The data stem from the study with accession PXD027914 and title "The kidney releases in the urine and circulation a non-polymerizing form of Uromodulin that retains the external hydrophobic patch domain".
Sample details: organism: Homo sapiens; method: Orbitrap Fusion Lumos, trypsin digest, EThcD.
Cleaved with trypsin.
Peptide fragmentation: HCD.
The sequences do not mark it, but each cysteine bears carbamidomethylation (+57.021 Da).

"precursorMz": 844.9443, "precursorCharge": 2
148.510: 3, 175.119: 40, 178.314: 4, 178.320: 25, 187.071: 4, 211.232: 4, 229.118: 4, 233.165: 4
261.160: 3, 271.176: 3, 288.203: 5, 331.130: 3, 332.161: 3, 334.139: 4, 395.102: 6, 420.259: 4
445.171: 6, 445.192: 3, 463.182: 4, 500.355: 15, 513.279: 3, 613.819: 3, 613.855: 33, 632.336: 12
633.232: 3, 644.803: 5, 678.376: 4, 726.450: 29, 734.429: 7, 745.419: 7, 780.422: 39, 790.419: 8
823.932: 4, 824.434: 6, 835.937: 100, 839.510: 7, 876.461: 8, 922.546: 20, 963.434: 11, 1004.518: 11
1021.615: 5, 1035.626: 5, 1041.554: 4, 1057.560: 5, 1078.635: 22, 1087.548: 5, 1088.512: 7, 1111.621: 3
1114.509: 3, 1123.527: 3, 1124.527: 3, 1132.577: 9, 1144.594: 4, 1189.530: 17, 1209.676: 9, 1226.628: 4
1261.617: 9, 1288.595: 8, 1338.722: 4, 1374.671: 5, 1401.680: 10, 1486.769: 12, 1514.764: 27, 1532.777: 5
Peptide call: EGFEMGVGRPEVIIR, probability 99%
Modified residues: none | Chemical formula: C74H121N21O22S | Calculated monoisotopic mass: 1687.8716 Da | Share of listed intensity explained: 67% | Bond coverage: 9 of 14 | Neutral mass: 1687.874 Da
Peak labels: 175.119 [y1], 288.203 [y2], 500.355 [y4], 726.450 [y6], 613.855 [y11^2+], 678.376 [y12^2+], 780.422 [y14^2+], 187.071 [b2], 334.139 [b3], 463.182 [b4], 963.434 [b9], 1189.530 [b11], 1288.595 [b12], 644.803 [b12^2+], 1401.680 [b13], 1514.764 [b14], 271.176 [y2-NH3], 922.546 [y8-NH3], 1021.615 [y9-NH3], 1078.635 [y10-NH3], 1209.676 [y11-NH3], 1338.722 [y12-NH3], 445.171 [b4-H2O], 633.232 [b6-H2O], 1486.769 [a14], 835.937 [prec-H2O^2+], 229.118 [internal EV]